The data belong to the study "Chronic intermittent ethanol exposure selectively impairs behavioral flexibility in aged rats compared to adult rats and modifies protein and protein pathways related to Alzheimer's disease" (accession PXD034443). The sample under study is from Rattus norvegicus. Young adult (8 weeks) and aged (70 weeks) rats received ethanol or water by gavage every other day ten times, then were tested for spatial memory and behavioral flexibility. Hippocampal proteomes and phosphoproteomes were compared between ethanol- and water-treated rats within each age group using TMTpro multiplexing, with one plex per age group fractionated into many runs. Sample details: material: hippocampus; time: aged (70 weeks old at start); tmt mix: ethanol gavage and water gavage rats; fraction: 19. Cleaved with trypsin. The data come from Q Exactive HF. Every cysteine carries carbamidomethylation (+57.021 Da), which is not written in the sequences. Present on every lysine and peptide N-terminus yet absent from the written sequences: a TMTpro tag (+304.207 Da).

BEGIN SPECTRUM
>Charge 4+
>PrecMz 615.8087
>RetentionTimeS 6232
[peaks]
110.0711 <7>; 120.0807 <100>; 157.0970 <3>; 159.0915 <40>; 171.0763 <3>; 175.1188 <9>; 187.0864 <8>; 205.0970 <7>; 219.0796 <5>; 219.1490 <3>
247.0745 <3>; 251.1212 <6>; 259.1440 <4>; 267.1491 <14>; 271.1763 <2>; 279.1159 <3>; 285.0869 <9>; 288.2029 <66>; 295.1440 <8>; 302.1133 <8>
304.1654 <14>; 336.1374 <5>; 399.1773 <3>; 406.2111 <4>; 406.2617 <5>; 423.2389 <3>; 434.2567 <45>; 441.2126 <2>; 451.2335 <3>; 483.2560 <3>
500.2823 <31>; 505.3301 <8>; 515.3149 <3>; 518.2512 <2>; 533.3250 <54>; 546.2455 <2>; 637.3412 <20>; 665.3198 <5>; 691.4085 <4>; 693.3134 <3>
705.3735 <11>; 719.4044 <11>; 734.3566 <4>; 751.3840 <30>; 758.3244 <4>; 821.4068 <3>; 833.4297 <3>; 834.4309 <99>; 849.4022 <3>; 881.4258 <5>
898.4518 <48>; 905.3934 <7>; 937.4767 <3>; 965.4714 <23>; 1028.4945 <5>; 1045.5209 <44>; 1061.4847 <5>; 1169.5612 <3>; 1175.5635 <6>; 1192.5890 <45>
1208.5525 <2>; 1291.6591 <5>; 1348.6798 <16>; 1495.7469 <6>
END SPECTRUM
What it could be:
- EVWDMFGVFFFNHPDLR - near certain
Mods: only the fixed ones | Matched intensity: 91% | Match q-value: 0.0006 | Observed mass: 2459.206 Da
Annotated peaks: 110.0711 imm. H; 120.0807 imm. F; 157.0970 int. GV; 159.0915 imm. W; 175.1188 y1; 205.0970 int. FG; 219.0796 int. DM-CO; 247.0745 int. DM; 251.1212 int. MF-CO; 267.1491 int. FF-CO; 271.1763 y2-NH3; 279.1159 int. MF; 288.2029 y2; 295.1440 int. FF; 302.1133 int. WD; 304.1654 int. FGV; 336.1374 int. MFG; 399.1773 int. FNH; 406.2617 a1; 434.2567 b1; 441.2126 y7-NH3++; 451.2335 int. FGVF; 483.2560 y4-NH3; 500.2823 y4; 505.3301 a2; 515.3149 b2-H2O; 533.3250 b2; 546.2455 int. FFNH; 637.3412 y5; 691.4085 a3; 719.4044 b3; 734.3566 y6-NH3; 751.3840 y6; 834.4309 b4; 881.4258 y7-NH3; 898.4518 y7; 937.4767 a5; 965.4714 b5; 1028.4945 y8-NH3; 1045.5209 y8; 1169.5612 b7; 1175.5635 y9-NH3; 1192.5890 y9; 1291.6591 y10; 1348.6798 y11; 1495.7469 y12